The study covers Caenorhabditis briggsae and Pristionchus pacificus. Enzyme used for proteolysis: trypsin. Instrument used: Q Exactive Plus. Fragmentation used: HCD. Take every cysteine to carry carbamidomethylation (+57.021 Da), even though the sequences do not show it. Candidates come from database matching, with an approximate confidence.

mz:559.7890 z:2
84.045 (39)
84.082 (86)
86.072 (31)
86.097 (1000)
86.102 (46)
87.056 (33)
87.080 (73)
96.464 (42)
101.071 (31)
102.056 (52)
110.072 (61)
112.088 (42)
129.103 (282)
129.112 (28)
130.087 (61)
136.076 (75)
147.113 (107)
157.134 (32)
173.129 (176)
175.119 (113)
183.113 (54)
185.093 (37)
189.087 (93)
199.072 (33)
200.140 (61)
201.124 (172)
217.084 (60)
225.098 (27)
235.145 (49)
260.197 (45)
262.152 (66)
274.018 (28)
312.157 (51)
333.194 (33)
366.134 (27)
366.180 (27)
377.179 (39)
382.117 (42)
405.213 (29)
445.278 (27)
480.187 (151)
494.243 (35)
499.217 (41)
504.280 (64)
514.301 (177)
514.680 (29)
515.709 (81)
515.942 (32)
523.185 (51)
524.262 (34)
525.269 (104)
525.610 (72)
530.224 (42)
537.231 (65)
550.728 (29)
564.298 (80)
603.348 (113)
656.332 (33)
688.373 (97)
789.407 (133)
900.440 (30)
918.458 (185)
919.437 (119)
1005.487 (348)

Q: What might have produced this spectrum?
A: {"ISETNENALK": "99%"}

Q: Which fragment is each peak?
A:
imm(E-H2O) 84.045
imm(K-NH3) 84.082
imm(L/I) 86.097
imm(N) 87.056
imm(E) 102.056
y1-H2O 129.103
y1-NH3 130.087
y1 147.113
a2 173.129
b2-H2O 183.113
internal SE-CO 189.087
internal SE-H2O 199.072
b2 201.124
internal SE 217.084
y2 260.197
b3-H2O 312.157
y4 445.278
y9-H2O++ 494.243
y7 789.407
y8-H2O 900.440
y8 918.458
y9 1005.487